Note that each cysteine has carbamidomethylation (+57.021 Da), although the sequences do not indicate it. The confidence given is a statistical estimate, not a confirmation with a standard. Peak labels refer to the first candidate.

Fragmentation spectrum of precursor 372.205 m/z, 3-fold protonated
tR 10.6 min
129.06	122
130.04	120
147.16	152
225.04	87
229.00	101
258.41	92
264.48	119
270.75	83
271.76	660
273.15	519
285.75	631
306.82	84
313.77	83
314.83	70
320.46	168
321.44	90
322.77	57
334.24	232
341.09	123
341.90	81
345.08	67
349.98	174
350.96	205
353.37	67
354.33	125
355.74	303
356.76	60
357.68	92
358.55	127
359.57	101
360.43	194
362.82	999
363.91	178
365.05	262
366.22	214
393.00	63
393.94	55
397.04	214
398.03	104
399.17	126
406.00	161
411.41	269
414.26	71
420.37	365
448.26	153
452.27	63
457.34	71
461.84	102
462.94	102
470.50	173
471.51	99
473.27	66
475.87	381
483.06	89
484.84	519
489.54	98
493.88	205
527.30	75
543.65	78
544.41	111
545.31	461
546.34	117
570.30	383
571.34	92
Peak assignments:
* 147.16 = y1 +K
* 448.26 = y4 +ATE
* 545.31 = y5 +P
* 273.15 = y5^2+
* 489.54 = y8^2+ +RYL
* 457.34 = b3 +HRY
* 570.30 = b4 +L
* 285.75 = b4^2+
* 334.24 = b5^2+ +P
* 420.37 = b7^2+ +AT
* 484.84 = b8^2+ +E
* 527.30 = y5-H2O
* 475.87 = b8-H2O^2+
* 411.41 = y7^2+ or b7-H2O^2+
* 546.34 = y5 iso1
* 571.34 = b4 iso1
Sequence: HRYLPATEK
Assignment confidence: 0.99
Calculated mass: 1113.5931 Da | Matched intensity: 39% | Source protein: Probable glycine dehydrogenase (decarboxylating) subunit 1 (gcvPA, P54376) | Order taken from the database: R2-Y3, A6-T7

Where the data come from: Organism of origin: Bacillus subtilis subsp. subtilis str. 168. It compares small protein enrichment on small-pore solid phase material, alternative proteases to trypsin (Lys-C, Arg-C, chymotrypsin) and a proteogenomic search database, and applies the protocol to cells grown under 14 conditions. Cleavage enzyme: trypsin. Spectra were acquired by CID fragmentation. Fragments were measured at unit resolution, so match them within 0.5 m/z.